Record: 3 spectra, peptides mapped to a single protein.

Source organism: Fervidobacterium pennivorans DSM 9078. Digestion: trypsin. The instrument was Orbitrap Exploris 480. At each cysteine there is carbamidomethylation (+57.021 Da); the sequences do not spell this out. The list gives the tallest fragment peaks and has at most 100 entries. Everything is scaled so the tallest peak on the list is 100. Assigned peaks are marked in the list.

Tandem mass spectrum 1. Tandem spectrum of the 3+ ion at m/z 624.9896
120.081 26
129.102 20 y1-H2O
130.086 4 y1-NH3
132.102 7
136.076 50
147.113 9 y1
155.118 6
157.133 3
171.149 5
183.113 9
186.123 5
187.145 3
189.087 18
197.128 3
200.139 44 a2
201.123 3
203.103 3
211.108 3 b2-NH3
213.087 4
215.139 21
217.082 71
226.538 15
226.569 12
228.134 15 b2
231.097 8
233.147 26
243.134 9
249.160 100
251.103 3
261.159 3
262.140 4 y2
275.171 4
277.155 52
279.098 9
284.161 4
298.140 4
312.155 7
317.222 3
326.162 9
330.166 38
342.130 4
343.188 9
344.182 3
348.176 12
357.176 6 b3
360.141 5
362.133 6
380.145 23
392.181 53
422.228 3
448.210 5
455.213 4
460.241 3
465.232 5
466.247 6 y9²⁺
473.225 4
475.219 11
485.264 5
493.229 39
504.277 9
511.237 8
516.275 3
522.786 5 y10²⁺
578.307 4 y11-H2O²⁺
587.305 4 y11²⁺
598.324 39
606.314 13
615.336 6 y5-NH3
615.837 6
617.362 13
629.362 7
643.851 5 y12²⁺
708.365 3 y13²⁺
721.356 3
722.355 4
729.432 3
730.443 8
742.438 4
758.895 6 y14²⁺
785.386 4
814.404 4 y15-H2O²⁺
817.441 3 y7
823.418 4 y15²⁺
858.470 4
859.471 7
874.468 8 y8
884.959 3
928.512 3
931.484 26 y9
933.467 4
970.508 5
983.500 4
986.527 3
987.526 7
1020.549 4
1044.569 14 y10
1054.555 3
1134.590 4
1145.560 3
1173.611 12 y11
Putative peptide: NLETEIELGGGQEKIDK
Confidence: 0.99
Other candidates: none in contention

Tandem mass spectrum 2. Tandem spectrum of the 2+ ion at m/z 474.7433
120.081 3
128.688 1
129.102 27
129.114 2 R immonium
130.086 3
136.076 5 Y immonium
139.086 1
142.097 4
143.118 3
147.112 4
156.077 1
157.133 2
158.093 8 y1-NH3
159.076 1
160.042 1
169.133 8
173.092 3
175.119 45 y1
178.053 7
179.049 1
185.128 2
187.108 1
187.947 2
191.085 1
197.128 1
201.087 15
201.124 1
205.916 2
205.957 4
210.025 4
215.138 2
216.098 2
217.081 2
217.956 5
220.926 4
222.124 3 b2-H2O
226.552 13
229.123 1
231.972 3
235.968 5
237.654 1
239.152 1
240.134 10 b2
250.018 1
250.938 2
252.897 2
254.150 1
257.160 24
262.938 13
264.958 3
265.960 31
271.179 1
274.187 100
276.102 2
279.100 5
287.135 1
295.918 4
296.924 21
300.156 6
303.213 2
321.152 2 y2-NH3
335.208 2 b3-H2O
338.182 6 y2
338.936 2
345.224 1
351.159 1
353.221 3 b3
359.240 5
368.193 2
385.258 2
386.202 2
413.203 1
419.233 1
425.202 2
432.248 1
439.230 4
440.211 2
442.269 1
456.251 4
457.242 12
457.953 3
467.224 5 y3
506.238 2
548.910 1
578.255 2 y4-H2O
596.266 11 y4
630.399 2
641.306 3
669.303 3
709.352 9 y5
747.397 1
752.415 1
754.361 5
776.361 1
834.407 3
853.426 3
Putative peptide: (pyro)-QKIEEYR
Confidence: 0.99
Other candidates: none in contention

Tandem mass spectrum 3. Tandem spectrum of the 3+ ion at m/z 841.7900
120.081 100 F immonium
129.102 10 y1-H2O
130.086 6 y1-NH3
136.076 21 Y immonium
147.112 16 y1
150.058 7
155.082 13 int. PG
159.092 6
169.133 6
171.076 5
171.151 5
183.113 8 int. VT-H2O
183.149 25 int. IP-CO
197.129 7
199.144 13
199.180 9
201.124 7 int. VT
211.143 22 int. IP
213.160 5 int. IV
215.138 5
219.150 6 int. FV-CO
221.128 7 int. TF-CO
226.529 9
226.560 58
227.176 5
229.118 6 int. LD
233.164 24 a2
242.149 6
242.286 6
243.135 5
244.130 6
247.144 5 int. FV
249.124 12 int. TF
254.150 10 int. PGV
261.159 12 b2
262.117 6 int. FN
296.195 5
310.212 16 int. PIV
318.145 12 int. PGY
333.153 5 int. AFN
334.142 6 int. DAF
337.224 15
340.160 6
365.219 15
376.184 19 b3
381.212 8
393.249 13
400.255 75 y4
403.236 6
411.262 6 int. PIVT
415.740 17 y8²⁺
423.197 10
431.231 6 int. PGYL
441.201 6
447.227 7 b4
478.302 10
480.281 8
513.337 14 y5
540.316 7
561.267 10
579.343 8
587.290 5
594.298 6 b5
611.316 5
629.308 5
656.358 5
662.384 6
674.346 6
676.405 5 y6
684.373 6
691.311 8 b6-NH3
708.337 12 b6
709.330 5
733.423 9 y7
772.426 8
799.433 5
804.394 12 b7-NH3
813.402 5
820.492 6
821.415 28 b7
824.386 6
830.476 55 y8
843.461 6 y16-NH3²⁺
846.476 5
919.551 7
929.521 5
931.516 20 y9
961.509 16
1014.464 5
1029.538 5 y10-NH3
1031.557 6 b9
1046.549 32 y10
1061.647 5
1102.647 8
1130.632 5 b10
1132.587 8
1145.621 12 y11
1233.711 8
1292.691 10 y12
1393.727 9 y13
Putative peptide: FLDAFNIPIVTFVDTPGYLPGVK
Confidence: 0.99
Other candidates: none in contention

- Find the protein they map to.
  Acetyl-CoA carboxylase, carboxyltransferase component (Subunits alpha and beta) (Ferpe_1626, H9UDU2).

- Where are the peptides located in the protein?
  NLETEIELGGGQEKIDK (12-28), FLDAFNIPIVTFVDTPGYLPGVK (347-369), QKIEEYR (456-462).

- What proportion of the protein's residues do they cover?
  Covered: 47 of 514 residues = 9%.